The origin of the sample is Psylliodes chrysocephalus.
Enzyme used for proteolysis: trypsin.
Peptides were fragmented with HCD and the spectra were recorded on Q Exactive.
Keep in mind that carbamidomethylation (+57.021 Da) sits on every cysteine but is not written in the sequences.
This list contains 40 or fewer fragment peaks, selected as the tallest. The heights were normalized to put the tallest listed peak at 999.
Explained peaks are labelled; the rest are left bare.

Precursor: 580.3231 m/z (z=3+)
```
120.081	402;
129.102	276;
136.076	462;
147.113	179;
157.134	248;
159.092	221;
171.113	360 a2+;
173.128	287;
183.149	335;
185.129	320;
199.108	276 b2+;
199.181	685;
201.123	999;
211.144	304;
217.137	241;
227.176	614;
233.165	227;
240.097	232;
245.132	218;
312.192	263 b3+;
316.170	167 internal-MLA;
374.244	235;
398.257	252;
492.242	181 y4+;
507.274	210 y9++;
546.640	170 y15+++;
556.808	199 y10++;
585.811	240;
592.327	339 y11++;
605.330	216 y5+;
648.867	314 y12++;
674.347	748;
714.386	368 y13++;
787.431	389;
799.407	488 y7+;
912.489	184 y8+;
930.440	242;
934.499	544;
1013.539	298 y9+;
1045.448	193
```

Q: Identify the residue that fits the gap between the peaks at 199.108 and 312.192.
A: For a gap of 113.084, the match is leucine or isoleucine (L/I), with residue mass 113.084.

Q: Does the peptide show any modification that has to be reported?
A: No reportable modification.

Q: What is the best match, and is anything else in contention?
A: TPLMLAVTLGHLESTR
Confidence in the match: firm, 99%